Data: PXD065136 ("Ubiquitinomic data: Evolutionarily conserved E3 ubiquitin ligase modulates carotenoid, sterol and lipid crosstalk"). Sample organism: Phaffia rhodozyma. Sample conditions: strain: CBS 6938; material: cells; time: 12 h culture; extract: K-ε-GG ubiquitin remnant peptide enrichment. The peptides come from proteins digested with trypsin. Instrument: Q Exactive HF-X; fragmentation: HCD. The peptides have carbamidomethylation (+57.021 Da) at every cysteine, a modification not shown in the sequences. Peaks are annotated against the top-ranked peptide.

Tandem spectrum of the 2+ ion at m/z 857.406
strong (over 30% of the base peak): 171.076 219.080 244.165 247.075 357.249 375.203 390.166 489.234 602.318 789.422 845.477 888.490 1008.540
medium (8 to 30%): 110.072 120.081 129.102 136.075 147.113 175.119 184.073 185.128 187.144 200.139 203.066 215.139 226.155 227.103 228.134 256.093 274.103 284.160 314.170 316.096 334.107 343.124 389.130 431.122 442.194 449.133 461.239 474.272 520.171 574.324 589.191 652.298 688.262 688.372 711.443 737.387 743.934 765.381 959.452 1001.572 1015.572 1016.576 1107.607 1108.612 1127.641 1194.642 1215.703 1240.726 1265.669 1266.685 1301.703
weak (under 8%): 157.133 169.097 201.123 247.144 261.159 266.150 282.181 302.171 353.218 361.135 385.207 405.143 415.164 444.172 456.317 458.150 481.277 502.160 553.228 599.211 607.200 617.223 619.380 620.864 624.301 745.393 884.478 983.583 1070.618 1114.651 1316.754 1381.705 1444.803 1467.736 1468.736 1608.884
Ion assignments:
147.113	y1 +K
244.165	y2 +P
357.249	y3 +L
456.317	y4 +V
619.380	y5 +Y
845.477	y7 +PE
1008.540	y8 +Y
1107.607	y9 +V
1194.642	y10 +S
1265.669	y11 +A
1467.736	y13 +SD
247.075	b2 +DM
334.107	b3 +S
449.133	b4 +D
520.171	b5 +A
607.200	b6 +S
129.102	y1-H2O
226.155	y2-H2O
316.096	b3-H2O
431.122	b4-H2O
502.160	b5-H2O
589.191	b6-H2O
688.262	b7-H2O
219.080	a2
256.093	int. SDA-H2O
274.103	int. SDA
361.135	int. SDAS
390.166	int. YPE
405.143	int. MSDA
489.234	int. VYPE
553.228	int. YPEY
602.318	int. PEYVL
136.075	immonium Y
1108.612	y9 isotope
1468.736	y13 isotope
Shortlist: {"DMSDASVYPEYVLPK": 0.99}
Calculated monoisotopic mass: 1712.7967 Da | Share of listed intensity explained: 50% | Source protein: 40S ribosomal protein S26 (A0A0F7SNC7) | Precursor neutral mass: 1712.797 Da